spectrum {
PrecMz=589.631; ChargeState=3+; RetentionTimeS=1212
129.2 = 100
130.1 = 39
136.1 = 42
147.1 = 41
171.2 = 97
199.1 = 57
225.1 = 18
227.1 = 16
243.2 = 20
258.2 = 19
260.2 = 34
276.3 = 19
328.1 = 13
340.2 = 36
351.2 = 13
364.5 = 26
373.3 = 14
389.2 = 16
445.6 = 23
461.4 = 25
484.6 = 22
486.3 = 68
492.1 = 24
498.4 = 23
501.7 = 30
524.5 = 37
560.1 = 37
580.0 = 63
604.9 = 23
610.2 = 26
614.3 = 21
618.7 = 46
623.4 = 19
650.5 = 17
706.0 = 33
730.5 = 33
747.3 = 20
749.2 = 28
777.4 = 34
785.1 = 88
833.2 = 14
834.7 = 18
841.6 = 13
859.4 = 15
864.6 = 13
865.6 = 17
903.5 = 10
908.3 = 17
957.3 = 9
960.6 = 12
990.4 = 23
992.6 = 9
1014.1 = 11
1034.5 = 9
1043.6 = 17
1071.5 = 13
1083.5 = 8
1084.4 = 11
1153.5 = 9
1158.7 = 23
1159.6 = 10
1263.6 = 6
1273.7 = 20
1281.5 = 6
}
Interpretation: VVASHDSYMYKPELK
Probability correct: 99%
Chemical formula: C80H123N19O24S | Monoisotopic mass: 1765.8709 Da | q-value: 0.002 | Protein: TRPM8 channel-associated factor homolog (LOC108711268, A0A1L8GZZ1) | Residues: 264-278 | Measured neutral mass: 1765.871 Da | Specificity: one end was not made by the enzyme | Order not shown by the fragments: A3-S4
What each peak is: 147.1 = y(1) | 260.2 = y(2) | 389.2 = y(3) | 486.3 = y(4) | 614.3 = y(5) | 777.4 = y(6) | 908.3 = y(7) | 1071.5 = y(8) | 1158.7 = y(9) | 580.0 = y(9)^2 | 1273.7 = y(10) | 706.0 = y(11)^2 | 785.1 = y(13)^2 | 834.7 = y(14)^2 | 199.1 = b(2) | 859.4 = b(8) | 990.4 = b(9) | 1153.5 = b(10) | 1281.5 = b(11) | 129.2 = y(1)-18 | 243.2 = y(2)-17 | 1263.6 = b(11)-18 | 171.2 = a(2) | 136.1 = imm. Y | 1159.6 = y(9) 13C

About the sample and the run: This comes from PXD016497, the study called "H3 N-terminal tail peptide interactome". Biological source: Xenopus laevis. The sample: material: egg extract; extract: biotinylated H3.3 N-terminal tail peptide pull-down, streptavidin beads. Proteins were proteolysed with trypsin. Instrument: Orbitrap Fusion, HCD. Fragment masses are of low resolution, good to about 0.5 m/z.